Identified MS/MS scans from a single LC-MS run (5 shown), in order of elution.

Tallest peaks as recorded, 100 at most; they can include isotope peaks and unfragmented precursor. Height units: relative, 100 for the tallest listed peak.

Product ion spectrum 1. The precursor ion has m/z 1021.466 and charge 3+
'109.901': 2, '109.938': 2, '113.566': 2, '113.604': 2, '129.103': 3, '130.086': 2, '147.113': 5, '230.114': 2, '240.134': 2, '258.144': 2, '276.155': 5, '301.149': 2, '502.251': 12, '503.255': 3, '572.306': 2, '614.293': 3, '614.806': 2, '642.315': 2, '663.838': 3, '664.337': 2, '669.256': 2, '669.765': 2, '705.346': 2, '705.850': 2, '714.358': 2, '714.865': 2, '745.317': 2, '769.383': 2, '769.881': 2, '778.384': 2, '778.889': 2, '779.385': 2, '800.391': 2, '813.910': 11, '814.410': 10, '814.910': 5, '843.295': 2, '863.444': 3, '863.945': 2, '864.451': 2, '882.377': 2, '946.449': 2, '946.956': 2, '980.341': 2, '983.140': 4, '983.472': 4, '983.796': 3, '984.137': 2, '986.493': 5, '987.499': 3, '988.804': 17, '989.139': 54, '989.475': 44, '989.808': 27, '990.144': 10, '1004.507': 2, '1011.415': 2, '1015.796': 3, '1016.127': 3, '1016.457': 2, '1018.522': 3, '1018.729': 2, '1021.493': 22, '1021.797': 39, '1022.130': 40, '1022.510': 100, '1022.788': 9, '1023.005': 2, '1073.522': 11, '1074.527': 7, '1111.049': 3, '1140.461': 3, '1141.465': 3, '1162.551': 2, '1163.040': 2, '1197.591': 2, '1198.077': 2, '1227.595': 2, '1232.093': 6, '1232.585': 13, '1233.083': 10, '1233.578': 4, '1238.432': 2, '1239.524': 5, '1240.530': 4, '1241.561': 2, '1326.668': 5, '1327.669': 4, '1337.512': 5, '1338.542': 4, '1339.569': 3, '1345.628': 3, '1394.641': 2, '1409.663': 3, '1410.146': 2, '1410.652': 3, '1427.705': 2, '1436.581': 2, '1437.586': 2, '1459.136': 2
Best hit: VSAEGEARSVSPGVTQAVVEEHCAS(ph)PEEK
Posterior probability: 98%
Ions assigned: 129.103 [y1-H2O+]; 130.086 [y1-NH3+]; 147.113 [y1+]; 230.114 [internal-TQ]; 240.134 [b3-H2O+]; 258.144 [b3+]; 276.155 [y2+]; 301.149 [internal-TQA]; 502.251 [y4+]; 503.255 [y4+ isotope]; 614.293 [b13++]; 642.315 [y6-H3PO4+]; 663.838 [b14++]; 664.337 [b14++ isotope]; 669.256 [y5+]; 705.346 [b15-H2O++]; 705.850 [b15-H2O++ isotope]; 714.358 [b15++]; 714.865 [b15++ isotope]; 745.317 [y7-H3PO4+]; 769.383 [b16-H2O++]; 769.881 [b16-H2O++ isotope]; 778.384 [b16++]; 778.889 [b16++ isotope]; 779.385 [b16++ 2nd isotope]; 800.391 [b8+]; 813.910 [b17++]; 814.410 [b17++ isotope]; 814.910 [b17++ 2nd isotope]; 843.295 [y7+]; 863.444 [b18++]; 863.945 [b18++ isotope]; 864.451 [b18++ 2nd isotope]; 882.377 [y8-H3PO4+]; 946.449 [y18-H3PO4++]; 946.956 [y18-H3PO4++ isotope]; 980.341 [y8+]; 986.493 [b10+]; 987.499 [b10+ isotope]; 988.804 [precursor-H3PO4+++]; 989.139 [precursor-H3PO4+++ isotope]; 989.475 [precursor-H3PO4+++ 2nd isotope]; 989.808 [precursor-H3PO4+++ 3rd isotope]; 1011.415 [y9-H3PO4+]; 1015.796 [precursor-NH3+++]; 1016.127 [precursor-NH3+++ isotope]; 1016.457 [precursor-NH3+++ 2nd isotope]; 1073.522 [b11+]; 1074.527 [b11+ isotope]; 1140.461 [y10-H3PO4+]; 1141.465 [y10-H3PO4+ isotope]; 1197.591 [b24++]; 1227.595 [b13+]; 1232.093 [b25-H3PO4++]; 1232.585 [b25-H3PO4++ isotope]; 1233.083 [b25-H3PO4++ 2nd isotope]; 1233.578 [b25-H3PO4++ 3rd isotope]; 1238.432 [y10+]; 1239.524 [y11-H3PO4+]; 1240.530 [y11-H3PO4+ isotope]; 1326.668 [b14+]; 1327.669 [b14+ isotope]; 1337.512 [y11+]; 1409.663 [y13-H3PO4+]; 1427.705 [b15+]; 1436.581 [y12+]; 1437.586 [y12+ isotope]

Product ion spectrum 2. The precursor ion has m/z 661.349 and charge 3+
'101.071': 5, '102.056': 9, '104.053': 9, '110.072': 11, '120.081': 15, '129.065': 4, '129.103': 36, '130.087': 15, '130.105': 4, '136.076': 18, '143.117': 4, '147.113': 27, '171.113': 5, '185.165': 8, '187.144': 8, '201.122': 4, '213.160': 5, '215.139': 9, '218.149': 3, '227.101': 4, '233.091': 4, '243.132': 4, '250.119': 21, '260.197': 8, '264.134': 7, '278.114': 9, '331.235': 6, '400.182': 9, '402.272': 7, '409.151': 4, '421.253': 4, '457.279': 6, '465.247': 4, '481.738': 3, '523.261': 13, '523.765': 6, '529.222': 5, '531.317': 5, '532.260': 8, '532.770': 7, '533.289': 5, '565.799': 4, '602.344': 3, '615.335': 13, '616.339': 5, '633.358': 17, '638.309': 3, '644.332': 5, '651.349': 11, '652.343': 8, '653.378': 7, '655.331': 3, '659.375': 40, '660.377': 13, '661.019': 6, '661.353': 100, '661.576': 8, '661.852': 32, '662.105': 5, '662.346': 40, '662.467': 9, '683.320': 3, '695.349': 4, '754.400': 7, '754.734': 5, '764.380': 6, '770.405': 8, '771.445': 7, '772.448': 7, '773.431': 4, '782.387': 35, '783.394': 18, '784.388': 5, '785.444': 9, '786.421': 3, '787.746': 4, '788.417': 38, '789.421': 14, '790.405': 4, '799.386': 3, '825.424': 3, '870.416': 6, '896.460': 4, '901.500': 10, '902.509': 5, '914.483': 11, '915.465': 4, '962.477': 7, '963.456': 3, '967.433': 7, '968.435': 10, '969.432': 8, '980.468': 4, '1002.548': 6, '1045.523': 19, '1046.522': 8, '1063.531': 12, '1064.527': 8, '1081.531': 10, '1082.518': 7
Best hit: VLAHTEMPTTLEGAEAAIK
Posterior probability: 99%
Ions assigned: 102.056 [E immonium]; 104.053 [M immonium]; 110.072 [H immonium]; 129.103 [y1-H2O+]; 130.087 [y1-NH3+]; 130.105 [y1-H2O+ isotope]; 147.113 [y1+]; 185.165 [a2+]; 213.160 [b2+]; 260.197 [y2+]; 331.235 [y3+]; 402.272 [y4+]; 421.253 [b4+]; 481.738 [b9-H2O++]; 531.317 [y5+]; 651.349 [b6+]; 659.375 [y7+]; 660.377 [y7+ isotope]; 661.353 [precursor+++]; 764.380 [b7-H2O+]; 770.405 [y8-H2O+]; 782.387 [b7+]; 783.394 [b7+ isotope]; 788.417 [y8+]; 789.421 [y8+ isotope]; 901.500 [y9+]; 902.509 [y9+ isotope]; 962.477 [b9-H2O+]; 1002.548 [y10+]; 1063.531 [b10-H2O+]; 1064.527 [b10-H2O+ isotope]; 1081.531 [b10+]

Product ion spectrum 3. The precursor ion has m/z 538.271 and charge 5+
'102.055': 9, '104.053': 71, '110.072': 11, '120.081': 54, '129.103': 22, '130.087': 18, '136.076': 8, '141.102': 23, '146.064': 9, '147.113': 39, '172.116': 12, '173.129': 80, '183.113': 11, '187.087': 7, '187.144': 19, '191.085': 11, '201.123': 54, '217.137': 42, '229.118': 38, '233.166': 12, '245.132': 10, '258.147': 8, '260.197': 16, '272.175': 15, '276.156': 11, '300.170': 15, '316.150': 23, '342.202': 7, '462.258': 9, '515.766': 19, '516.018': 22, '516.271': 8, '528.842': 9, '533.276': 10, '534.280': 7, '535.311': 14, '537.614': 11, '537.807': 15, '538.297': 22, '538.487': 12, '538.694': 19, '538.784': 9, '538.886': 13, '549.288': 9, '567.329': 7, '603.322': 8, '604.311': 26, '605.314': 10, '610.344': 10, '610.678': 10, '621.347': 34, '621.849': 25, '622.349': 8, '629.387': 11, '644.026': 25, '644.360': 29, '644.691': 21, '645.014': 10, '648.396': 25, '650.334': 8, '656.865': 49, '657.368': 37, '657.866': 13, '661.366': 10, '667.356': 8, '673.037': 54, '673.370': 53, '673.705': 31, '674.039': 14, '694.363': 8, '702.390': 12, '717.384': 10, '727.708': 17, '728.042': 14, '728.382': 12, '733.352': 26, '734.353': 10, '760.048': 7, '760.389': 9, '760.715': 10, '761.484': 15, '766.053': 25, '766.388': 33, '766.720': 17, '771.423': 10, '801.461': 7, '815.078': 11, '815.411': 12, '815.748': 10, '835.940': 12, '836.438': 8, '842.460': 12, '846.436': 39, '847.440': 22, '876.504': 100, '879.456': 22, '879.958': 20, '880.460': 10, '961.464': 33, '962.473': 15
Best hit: MLFDTMQHHLALNRDLTTSSVEK
Posterior probability: 99%
Ions assigned: 102.055 [E immonium]; 104.053 [M immonium]; 110.072 [H immonium]; 120.081 [F immonium]; 129.103 [y1-H2O+]; 130.087 [y1-NH3+]; 147.113 [y1+]; 217.137 [a2+]; 245.132 [b2+]; 258.147 [y2-H2O+]; 276.156 [y2+]; 316.150 [internal-SVE]; 462.258 [y4+]; 516.271 [internal-QHHL]; 549.288 [y5+]; 650.334 [y6+]; 717.384 [y13++]; 727.708 [y19+++]; 728.042 [y19+++ isotope]; 728.382 [y19+++ 2nd isotope]; 766.053 [y20+++]; 766.388 [y20+++ isotope]; 766.720 [y20+++ 2nd isotope]; 815.078 [y21+++]; 815.411 [y21+++ isotope]; 815.748 [y21+++ 2nd isotope]; 842.460 [y15++]

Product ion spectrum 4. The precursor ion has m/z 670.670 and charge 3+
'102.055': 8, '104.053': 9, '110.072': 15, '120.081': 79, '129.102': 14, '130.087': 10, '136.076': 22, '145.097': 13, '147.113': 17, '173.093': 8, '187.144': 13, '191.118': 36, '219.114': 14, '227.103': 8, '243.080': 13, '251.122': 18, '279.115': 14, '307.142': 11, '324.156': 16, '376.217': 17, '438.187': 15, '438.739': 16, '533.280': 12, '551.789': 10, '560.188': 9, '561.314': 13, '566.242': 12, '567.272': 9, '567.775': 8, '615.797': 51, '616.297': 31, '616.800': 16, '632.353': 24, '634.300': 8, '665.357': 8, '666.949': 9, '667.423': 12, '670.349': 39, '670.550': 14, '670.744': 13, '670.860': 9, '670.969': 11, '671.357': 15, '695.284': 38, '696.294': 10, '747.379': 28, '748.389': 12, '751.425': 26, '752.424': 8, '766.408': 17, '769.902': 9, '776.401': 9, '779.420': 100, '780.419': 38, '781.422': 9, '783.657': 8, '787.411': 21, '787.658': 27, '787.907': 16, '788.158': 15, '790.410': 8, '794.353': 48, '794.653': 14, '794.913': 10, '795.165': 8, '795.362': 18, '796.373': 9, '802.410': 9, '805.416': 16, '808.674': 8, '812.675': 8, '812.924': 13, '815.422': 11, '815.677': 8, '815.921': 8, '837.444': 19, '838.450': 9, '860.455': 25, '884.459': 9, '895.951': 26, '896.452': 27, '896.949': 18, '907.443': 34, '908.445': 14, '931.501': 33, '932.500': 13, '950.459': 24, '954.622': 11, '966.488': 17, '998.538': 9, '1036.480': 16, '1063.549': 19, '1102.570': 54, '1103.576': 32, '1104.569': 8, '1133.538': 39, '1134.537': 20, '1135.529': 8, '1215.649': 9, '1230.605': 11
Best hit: AFASRVFPPEIVEQMGCK selected as M+1
Posterior probability: 99%
Ions assigned: 102.055 [E immonium]; 104.053 [M immonium]; 120.081 [F immonium]; 129.102 [y1-H2O+]; 130.087 [y1-NH3+]; 147.113 [y1+]; 191.118 [a2+]; 219.114 [b2+]; 227.103 [internal-PE]; 307.142 [y3+]; 324.156 [internal-PPE]; 438.187 [y4+]; 438.739 [b8++]; 533.280 [b5+]; 551.789 [b10++]; 566.242 [y5+]; 567.272 [y10++]; 567.775 [y10++ isotope]; 615.797 [y11++]; 616.297 [y11++ isotope]; 616.800 [y11++ 2nd isotope]; 632.353 [b6+]; 695.284 [y6+]; 751.425 [a7+]; 752.424 [a7+ isotope]; 779.420 [b7+]; 780.419 [b7+ isotope]; 781.422 [b7+ 2nd isotope]; 794.353 [y7+]; 895.951 [y16++]; 896.452 [y16++ isotope]; 896.949 [y16++ 2nd isotope]; 907.443 [y8+]; 908.445 [y8+ isotope]; 1036.480 [y9+]; 1102.570 [b10+]; 1103.576 [b10+ isotope]; 1133.538 [y10+]; 1134.537 [y10+ isotope]; 1215.649 [b11+]; 1230.605 [y11+]

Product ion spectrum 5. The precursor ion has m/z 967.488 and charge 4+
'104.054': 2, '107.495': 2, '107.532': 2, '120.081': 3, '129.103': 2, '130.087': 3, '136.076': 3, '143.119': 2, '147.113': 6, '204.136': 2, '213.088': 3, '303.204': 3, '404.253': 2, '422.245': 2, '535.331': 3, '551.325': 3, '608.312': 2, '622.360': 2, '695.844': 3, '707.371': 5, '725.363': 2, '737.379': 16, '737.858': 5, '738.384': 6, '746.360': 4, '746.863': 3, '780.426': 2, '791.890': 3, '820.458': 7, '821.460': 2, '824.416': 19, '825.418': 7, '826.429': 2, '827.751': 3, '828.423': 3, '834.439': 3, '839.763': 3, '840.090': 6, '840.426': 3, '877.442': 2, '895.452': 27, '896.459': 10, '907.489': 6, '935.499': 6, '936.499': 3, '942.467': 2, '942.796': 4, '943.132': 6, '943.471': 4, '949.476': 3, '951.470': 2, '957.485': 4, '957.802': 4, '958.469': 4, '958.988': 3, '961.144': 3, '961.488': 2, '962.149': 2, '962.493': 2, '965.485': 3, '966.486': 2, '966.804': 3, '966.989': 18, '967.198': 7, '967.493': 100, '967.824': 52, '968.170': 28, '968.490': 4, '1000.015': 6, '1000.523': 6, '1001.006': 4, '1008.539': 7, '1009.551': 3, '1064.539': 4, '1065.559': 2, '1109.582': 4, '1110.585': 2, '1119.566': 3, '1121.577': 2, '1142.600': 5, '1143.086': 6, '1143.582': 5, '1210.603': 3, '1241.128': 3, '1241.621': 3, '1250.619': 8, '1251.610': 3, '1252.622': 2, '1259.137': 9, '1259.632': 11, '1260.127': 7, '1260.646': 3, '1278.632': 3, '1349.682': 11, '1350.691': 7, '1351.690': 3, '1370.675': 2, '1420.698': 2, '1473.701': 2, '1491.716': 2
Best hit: GIDPPQVLSPDMVPPSERGTPIPDSSSTLASGEFTGVK selected as M+1
Posterior probability: 99%
Ions assigned: 104.054 [M immonium]; 120.081 [F immonium]; 129.103 [y1-H2O+]; 130.087 [y1-NH3+]; 143.119 [a2+]; 147.113 [y1+]; 213.088 [internal-DP]; 303.204 [y3+]; 404.253 [y4+]; 551.325 [y5+]; 608.312 [b6+]; 622.360 [internal-PPQVLS]; 707.371 [b7+]; 737.379 [y7+]; 738.384 [y7+ isotope]; 791.890 [y16++]; 820.458 [b8+]; 821.460 [b8+ isotope]; 824.416 [y8+]; 825.418 [y8+ isotope]; 826.429 [y8+ 2nd isotope]; 839.763 [y25+++]; 877.442 [y9-H2O+]; 895.452 [y9+]; 896.459 [y9+ isotope]; 907.489 [b9+]; 949.476 [b18-H2O++]; 958.469 [b18++]; 1008.539 [y10+]; 1009.551 [y10+ isotope]; 1109.582 [y11+]; 1110.585 [y11+ isotope]; 1119.566 [b11+]; 1142.600 [b22++]; 1210.603 [y24++]; 1250.619 [b12+]; 1259.137 [y25++]; 1259.632 [y25++ isotope]; 1260.127 [y25++ 2nd isotope]; 1349.682 [b13+]; 1350.691 [b13+ isotope]; 1351.690 [b13+ 2nd isotope]; 1370.675 [y14+]; 1420.698 [b28-H2O++]

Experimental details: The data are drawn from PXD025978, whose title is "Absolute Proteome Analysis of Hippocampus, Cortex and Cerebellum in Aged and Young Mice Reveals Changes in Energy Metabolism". The analysed material came from Mus musculus. Recorded for this sample: strain: C57BL/10J; extract: SDS lysate, MED FASP LysC and trypsin digest. The proteins were cleaved with trypsin. Fragmentation by HCD; spectra measured on Q Exactive HF.